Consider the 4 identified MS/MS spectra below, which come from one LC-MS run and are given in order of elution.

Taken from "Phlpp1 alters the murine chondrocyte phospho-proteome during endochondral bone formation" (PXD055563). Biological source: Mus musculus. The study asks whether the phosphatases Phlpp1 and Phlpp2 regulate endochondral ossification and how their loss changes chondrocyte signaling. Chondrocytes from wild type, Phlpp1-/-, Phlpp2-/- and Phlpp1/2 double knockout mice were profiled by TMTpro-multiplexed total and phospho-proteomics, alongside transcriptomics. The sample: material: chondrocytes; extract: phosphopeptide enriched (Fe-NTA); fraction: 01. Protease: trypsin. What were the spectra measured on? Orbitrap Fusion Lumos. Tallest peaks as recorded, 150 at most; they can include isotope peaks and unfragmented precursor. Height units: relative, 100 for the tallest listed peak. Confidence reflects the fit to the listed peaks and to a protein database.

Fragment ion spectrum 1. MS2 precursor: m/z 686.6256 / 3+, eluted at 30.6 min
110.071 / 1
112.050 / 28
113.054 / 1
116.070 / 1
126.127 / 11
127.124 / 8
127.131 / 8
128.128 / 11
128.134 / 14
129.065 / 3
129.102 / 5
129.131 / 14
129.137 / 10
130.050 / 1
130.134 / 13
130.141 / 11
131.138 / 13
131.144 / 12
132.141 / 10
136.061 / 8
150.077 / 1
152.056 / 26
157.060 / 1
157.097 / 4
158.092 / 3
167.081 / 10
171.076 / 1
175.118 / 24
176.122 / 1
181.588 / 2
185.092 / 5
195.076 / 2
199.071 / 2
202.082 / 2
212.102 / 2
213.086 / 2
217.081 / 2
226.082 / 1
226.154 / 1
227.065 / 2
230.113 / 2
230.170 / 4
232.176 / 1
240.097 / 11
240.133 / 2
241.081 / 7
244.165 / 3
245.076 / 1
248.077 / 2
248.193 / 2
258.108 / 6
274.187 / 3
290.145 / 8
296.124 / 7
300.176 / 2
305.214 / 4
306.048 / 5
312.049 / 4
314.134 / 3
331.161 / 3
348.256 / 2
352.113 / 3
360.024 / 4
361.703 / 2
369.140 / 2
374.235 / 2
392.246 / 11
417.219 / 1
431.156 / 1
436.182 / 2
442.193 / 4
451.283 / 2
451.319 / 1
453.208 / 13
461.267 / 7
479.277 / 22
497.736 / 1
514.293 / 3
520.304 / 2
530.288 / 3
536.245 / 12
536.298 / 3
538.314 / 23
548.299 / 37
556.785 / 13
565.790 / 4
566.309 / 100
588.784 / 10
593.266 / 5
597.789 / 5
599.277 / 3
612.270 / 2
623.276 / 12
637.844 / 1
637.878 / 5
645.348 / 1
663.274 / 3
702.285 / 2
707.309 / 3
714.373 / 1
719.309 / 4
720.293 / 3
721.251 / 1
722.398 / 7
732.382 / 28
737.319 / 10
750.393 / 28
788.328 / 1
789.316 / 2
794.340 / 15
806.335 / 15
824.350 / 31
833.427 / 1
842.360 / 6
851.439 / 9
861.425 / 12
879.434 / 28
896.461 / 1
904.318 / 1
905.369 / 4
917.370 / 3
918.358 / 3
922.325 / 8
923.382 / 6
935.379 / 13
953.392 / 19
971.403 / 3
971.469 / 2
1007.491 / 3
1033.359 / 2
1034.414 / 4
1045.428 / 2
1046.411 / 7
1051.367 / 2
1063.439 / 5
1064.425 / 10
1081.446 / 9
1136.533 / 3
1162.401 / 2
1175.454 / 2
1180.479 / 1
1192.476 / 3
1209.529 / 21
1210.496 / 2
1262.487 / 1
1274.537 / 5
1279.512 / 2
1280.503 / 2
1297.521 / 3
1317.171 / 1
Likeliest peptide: [+304.2071]-SSSPSEQESNST[+79.9663]YDR
Match probability: 0.90
Other contenders: [+304.2071]-SSSPSEQESNS[+79.9663]TYDR, probability 0.05
These differ only in where the modification sits.
Annotation (best match):
mz,ion
175.118,y(1)
290.145,y(2)
453.208,y(3)
721.251,y(5)
922.325,y(7)
1051.367,y(8)
392.246,b(1)
479.277,b(2)
566.309,b(3)
750.393,b(5)
879.434,b(6)
1007.491,b(7)
1136.533,b(8)
158.092,y(1)-NH3
436.182,y(3)-NH3
536.245,y(4)-H3PO4
623.276,y(5)-H3PO4
737.319,y(6)-H3PO4
824.350,y(7)-H3PO4
904.318,y(7)-H2O
953.392,y(8)-H3PO4
1033.359,y(8)-H2O
1081.446,y(9)-H3PO4
1162.401,y(9)-NH3
1210.496,y(10)-H3PO4
1297.521,y(11)-H3PO4
461.267,b(2)-H2O
548.299,b(3)-H2O
645.348,b(4)-H2O
732.382,b(5)-H2O
861.425,b(6)-H2O
451.283,a(2)
538.314,a(3)
722.398,a(5)
851.439,a(6)
157.097,internal-SP-CO
167.081,internal-SP-H2O
185.092,internal-SP
199.071,internal-SE-H2O
202.082,internal-SN
217.081,internal-SE
230.113,internal-EQ-CO
240.097,internal-EQ-H2O
258.108,internal-EQ
296.124,internal-PSE-H2O
314.134,internal-PSE
442.193,internal-PSEQ
305.214,tag ion
126.127,reporter ion
127.124,reporter ion
127.131,reporter ion
128.128,reporter ion
128.134,reporter ion
129.131,reporter ion
129.137,reporter ion
130.134,reporter ion
130.141,reporter ion
131.138,reporter ion
131.144,reporter ion
132.141,reporter ion
176.122,y(1) 13C

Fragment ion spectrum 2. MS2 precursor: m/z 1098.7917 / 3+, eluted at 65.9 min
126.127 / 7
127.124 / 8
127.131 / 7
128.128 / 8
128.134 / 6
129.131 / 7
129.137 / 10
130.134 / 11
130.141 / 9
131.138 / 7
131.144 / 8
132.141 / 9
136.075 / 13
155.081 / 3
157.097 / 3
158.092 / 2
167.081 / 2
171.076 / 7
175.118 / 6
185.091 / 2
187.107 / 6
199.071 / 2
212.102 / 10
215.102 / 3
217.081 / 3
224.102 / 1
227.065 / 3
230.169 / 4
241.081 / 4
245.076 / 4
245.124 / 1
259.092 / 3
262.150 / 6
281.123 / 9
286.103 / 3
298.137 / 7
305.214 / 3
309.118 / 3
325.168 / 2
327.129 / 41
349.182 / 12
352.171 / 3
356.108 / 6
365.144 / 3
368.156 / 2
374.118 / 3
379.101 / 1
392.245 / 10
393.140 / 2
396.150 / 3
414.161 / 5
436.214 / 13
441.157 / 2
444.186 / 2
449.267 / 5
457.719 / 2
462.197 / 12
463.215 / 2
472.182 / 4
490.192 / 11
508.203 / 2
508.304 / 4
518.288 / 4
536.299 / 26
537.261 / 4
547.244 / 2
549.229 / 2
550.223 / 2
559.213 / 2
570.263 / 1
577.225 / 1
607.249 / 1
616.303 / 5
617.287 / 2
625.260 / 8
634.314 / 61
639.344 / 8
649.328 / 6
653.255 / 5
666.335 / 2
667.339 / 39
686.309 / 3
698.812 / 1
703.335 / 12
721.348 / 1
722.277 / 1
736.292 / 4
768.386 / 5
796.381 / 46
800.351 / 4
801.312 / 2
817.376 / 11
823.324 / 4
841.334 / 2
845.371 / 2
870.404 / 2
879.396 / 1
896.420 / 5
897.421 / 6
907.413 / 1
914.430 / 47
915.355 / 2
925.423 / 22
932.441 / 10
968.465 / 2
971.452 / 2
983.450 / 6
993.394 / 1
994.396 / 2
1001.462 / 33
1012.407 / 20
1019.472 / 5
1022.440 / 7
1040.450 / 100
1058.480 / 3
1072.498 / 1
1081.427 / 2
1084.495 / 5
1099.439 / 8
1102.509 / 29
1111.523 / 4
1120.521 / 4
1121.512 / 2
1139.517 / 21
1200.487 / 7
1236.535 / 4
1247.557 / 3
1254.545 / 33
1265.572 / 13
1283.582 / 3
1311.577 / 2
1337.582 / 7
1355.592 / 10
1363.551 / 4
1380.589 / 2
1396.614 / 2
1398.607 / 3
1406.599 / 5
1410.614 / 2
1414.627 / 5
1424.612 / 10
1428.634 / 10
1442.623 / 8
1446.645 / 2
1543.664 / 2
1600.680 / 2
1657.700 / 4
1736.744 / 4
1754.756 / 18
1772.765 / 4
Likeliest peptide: [+304.2071]-SGSMEEDVDTSPGGDYYTSPNS[+79.9663]PTSSSR
Match probability: 0.99
Other contenders: none
Annotation:
mz,ion
175.118,y(1)
262.150,y(2)
349.182,y(3)
436.214,y(4)
537.261,y(5)
634.314,y(6)
801.312,y(7)
915.355,y(8)
1012.407,y(9)
550.223,y(10)(2+)
1200.487,y(11)
1363.551,y(12)
392.245,b(1)
449.267,b(2)
536.299,b(3)
667.339,b(4)
796.381,b(5)
925.423,b(6)
1040.450,b(7)
1139.517,b(8)
1254.545,b(9)
1355.592,b(10)
1442.623,b(11)
158.092,y(1)-NH3
245.124,y(2)-NH3
616.303,y(6)-H2O
617.287,y(6)-NH3
703.335,y(7)-H3PO4
352.171,y(7)-H3PO4(2+)
817.376,y(8)-H3PO4
914.430,y(9)-H3PO4
994.396,y(9)-H2O
457.719,y(9)-H3PO4(2+)
1001.462,y(10)-H3PO4
1081.427,y(10)-H2O
1102.509,y(11)-H3PO4
1265.572,y(12)-H3PO4
1428.634,y(13)-H3PO4
1543.664,y(14)-H3PO4
1600.680,y(15)-H3PO4
1657.700,y(16)-H3PO4
1754.756,y(17)-H3PO4
518.288,b(3)-H2O
649.328,b(4)-H2O
907.413,b(6)-H2O
1022.440,b(7)-H2O
1236.535,b(9)-H2O
1337.582,b(10)-H2O
1424.612,b(11)-H2O
508.304,a(3)
639.344,a(4)
768.386,a(5)
1111.523,a(8)
1414.627,a(11)
155.081,internal-PG
157.097,internal-SP-CO
167.081,internal-SP-H2O
185.091,internal-SP
187.107,internal-DV-CO
199.071,internal-DT-H2O
212.102,internal-PN
215.102,internal-DV
217.081,internal-DT
227.065,internal-ED-H2O
241.081,internal-EE-H2O
245.076,internal-ED
259.092,internal-EE
327.129,internal-PGGD
356.108,internal-EED-H2O
374.118,internal-EED
379.101,internal-PNS[+79.9663]
393.140,internal-GGDY
490.192,internal-PGGDY
653.255,internal-PGGDYY
136.075,immonium Y
305.214,tag ion
126.127,reporter ion
127.124,reporter ion
127.131,reporter ion
128.128,reporter ion
128.134,reporter ion
129.131,reporter ion
129.137,reporter ion
130.134,reporter ion
130.141,reporter ion
131.138,reporter ion
131.144,reporter ion
132.141,reporter ion

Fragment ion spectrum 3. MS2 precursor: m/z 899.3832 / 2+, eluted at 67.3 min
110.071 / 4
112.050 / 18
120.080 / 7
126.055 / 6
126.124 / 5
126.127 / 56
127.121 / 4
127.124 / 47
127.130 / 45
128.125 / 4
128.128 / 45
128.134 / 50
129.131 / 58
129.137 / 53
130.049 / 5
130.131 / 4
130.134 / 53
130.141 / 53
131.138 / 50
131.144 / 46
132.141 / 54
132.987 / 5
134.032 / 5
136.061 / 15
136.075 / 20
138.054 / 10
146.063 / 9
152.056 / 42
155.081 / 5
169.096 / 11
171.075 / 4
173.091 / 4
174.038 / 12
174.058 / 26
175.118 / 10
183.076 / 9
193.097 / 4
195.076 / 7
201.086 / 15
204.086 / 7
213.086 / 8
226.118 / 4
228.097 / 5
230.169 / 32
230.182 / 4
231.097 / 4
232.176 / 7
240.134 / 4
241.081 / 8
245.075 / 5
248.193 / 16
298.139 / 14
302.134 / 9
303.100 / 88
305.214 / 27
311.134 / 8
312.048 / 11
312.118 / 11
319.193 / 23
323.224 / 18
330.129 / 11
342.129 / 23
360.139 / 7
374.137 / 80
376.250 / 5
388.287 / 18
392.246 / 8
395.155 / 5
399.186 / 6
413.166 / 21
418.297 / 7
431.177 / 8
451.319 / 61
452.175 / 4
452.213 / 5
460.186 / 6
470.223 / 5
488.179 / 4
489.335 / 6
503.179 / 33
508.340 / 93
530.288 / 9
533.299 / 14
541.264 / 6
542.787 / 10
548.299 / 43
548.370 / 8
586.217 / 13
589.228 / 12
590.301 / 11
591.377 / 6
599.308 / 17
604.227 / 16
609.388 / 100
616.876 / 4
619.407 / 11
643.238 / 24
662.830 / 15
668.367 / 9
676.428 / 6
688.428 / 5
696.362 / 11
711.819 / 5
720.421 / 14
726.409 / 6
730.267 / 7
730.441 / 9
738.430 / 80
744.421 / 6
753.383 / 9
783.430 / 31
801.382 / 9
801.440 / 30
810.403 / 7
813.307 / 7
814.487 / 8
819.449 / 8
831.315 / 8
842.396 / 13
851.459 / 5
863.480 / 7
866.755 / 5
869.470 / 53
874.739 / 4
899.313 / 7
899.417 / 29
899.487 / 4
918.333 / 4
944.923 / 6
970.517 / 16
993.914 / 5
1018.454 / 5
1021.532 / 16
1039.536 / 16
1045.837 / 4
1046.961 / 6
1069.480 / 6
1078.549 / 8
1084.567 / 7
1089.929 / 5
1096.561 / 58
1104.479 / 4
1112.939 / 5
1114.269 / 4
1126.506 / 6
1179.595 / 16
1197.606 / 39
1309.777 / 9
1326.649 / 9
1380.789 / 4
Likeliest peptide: [+42.0106]-MEAETGS[+79.9663]TMETGK[+304.2071]
Match probability: 0.99
Other contenders: none
Annotation:
mz,ion
451.319,y(1)
508.340,y(2)
609.388,y(3)
738.430,y(4)
869.470,y(5)
970.517,y(6)
174.058,b(1)
303.100,b(2)
374.137,b(3)
503.179,b(4)
604.227,b(5)
591.377,y(3)-H2O
720.421,y(4)-H2O
851.459,y(5)-H2O
1039.536,y(7)-H3PO4
1096.561,y(8)-H3PO4
1197.606,y(9)-H3PO4
599.308,y(9)-H3PO4(2+)
1326.649,y(10)-H3PO4
586.217,b(5)-H2O
643.238,b(6)-H2O
730.267,b(7)-H3PO4
831.315,b(8)-H3PO4
146.063,a(1)
173.091,internal-EA-CO
183.076,internal-EA-H2O
201.086,internal-EA
213.086,internal-ET-H2O
231.097,internal-ET
302.134,internal-AET
312.118,internal-EAE-H2O
330.129,internal-EAE
431.177,internal-EAET
305.214,tag ion
126.124,reporter ion
126.127,reporter ion
127.121,reporter ion
127.124,reporter ion
127.130,reporter ion
128.125,reporter ion
128.128,reporter ion
128.134,reporter ion
129.131,reporter ion
129.137,reporter ion
130.131,reporter ion
130.134,reporter ion
130.141,reporter ion
131.138,reporter ion
131.144,reporter ion
132.141,reporter ion

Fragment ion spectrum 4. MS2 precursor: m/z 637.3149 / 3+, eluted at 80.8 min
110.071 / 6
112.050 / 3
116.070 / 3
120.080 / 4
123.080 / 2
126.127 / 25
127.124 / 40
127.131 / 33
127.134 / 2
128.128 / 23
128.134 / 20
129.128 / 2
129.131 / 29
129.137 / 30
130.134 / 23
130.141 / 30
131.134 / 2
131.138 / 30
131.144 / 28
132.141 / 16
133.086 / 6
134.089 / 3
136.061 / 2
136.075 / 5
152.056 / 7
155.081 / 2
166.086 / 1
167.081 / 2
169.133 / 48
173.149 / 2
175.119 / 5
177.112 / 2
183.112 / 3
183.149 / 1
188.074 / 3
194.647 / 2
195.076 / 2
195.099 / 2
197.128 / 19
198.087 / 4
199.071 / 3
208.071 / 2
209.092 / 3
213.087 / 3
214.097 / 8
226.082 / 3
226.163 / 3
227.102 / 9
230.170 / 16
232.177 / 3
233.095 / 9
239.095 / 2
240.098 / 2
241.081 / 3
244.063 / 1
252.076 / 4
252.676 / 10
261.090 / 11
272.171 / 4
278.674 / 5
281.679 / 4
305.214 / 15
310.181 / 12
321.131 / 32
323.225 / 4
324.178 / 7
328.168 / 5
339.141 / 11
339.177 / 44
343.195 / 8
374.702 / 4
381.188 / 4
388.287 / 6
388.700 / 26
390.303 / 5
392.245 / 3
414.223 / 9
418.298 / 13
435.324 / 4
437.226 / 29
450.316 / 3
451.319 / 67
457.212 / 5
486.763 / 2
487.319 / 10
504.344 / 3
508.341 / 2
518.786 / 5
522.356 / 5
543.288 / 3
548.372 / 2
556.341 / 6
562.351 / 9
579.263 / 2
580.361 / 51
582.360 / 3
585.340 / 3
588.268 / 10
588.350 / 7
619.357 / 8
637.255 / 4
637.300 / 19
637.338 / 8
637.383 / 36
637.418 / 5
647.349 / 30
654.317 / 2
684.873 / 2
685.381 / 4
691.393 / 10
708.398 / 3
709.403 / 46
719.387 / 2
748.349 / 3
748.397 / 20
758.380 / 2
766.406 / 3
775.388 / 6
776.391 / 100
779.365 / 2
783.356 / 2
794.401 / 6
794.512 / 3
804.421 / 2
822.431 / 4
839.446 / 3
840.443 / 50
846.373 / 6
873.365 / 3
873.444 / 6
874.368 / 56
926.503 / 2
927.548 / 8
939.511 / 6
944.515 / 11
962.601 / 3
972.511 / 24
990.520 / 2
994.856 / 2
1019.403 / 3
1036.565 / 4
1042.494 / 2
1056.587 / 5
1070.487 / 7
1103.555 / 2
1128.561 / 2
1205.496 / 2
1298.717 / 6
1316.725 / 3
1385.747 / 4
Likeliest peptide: [+304.2071]-LS[+79.9663]C[+57.0215]EPVMEEK[+304.2071]
Match probability: 0.99
Other contenders: none
Annotation:
mz,ion
451.319,y(1)
226.163,y(1)(2+)
580.361,y(2)
709.403,y(3)
840.443,y(4)
939.511,y(5)
1036.565,y(6)
518.786,y(6)(2+)
418.298,b(1)
874.368,b(4)
1070.487,b(6)
562.351,y(2)-H2O
281.679,y(2)-H2O(2+)
691.393,y(3)-H2O
822.431,y(4)-H2O
654.317,y(8)-H2O(2+)
487.319,b(2)-H3PO4
647.349,b(3)-H3PO4
776.391,b(4)-H3PO4
873.444,b(5)-H3PO4
972.511,b(6)-H3PO4
1103.555,b(7)-H3PO4
390.303,a(1)
846.373,a(4)
1042.494,a(6)
169.133,internal-PV-CO
197.128,internal-PV
209.092,internal-EP-H2O
227.102,internal-EP
233.095,internal-ME-CO
261.090,internal-ME
328.168,internal-PVM
457.212,internal-EPVM
305.214,tag ion
126.127,reporter ion
127.124,reporter ion
127.131,reporter ion
127.134,reporter ion
128.128,reporter ion
128.134,reporter ion
129.128,reporter ion
129.131,reporter ion
129.137,reporter ion
130.134,reporter ion
130.141,reporter ion
131.134,reporter ion
131.138,reporter ion
131.144,reporter ion
132.141,reporter ion